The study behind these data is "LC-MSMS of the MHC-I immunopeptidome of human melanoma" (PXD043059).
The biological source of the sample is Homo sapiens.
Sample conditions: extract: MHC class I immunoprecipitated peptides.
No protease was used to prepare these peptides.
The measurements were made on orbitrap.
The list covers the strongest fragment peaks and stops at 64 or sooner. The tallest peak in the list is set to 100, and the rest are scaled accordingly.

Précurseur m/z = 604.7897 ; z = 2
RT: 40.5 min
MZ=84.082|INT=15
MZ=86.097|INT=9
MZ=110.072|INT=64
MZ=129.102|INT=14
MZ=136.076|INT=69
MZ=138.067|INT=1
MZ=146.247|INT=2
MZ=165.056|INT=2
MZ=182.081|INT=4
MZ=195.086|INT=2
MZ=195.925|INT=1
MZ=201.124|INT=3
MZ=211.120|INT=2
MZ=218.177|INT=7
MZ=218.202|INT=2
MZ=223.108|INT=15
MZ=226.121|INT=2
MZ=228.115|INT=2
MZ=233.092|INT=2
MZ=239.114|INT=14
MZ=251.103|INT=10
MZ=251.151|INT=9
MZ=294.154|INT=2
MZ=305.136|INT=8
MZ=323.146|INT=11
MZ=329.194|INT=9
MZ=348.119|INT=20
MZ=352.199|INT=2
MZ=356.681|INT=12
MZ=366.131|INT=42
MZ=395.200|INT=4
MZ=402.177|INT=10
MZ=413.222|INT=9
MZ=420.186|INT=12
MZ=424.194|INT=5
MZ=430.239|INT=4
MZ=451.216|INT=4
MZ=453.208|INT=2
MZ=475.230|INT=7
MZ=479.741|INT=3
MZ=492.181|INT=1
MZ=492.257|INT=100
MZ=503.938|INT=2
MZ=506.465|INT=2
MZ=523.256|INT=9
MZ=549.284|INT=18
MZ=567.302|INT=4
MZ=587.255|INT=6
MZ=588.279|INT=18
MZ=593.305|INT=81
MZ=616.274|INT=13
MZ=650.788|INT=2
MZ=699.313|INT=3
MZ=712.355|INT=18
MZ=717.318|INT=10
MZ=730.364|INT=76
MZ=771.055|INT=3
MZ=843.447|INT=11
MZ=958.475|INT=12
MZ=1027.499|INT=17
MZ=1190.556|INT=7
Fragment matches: 182.081 y1 +Y, 395.200 y3 +GR, 492.257 y4 +P, 593.305 y5 +T, 730.364 y6 +H, 843.447 y7 +L, 958.475 y8 +D, 479.741 y8^2, 523.256 y9^2 +S, 251.103 b2 +YS, 366.131 b3 +D, 616.274 b5 +LH, 717.318 b6 +T, 1027.499 b9 +PGR, 475.230 y4-17, 712.355 y6-18, 356.681 y6-18^2, 413.222 y7-18^2, 233.092 b2-18, 348.119 b3-18, 699.313 b6-18, 223.108 a2, 588.279 a5, 211.120 int(HT-28), 239.114 int(HT), 251.151 int(LH), 352.199 int(LHT), 453.208 int(SDLH), 86.097 imm(L/I), 110.072 imm(H), 136.076 imm(Y)
Interpretation: YSDLHTPGRY
Chance of being right: 99%
Runners-up: n/a
PTMs: none | Formula: C54H77N15O17 | Calculated monoisotopic mass: 1207.5622 Da | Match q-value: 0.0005 | Taxon: Homo sapiens | Residues the ladder does not order: G8-R9